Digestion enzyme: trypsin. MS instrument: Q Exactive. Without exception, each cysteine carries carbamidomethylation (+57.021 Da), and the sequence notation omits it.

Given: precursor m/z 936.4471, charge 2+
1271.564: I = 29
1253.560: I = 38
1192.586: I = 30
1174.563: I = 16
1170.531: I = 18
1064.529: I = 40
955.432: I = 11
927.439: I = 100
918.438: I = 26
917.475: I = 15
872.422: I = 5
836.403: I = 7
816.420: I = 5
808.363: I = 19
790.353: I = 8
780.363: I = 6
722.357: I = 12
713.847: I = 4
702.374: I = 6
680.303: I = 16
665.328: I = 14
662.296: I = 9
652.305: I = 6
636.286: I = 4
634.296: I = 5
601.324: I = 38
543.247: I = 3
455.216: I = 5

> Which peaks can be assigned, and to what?
455.216 PEEV internal, 543.247 b5, 601.324 y5, 636.286 b11++, 652.305 a6, 662.296 b6-H2O, 665.328 y11++, 680.303 b6, 702.374 y6, 713.847 y12-NH3++, 722.357 y12++, 780.363 a7, 790.353 b7-H2O, 808.363 b7, 816.420 y7, 836.403 y14++, 917.475 y8, 927.439 p-H2O++, 955.432 b8, 1064.529 y9, 1170.531 b10, 1174.563 y10-H2O, 1192.586 y10, 1253.560 b11-H2O, 1271.564 b11

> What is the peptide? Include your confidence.
EALDNHQFTNTPEEVK - 99%

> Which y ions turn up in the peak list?
y5, y6, y7, y8, y9, y10, y11, y12 and y14.

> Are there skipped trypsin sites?
None were missed.

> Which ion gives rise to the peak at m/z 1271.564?
m/z 1271.564 = b11; the first 11 residues (EALDNHQFTNT), charge 1+.

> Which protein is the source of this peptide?
Patellin-3 (PATL3, Q56Z59), residues 136 to 151 (other genes whose proteins hold it: 2).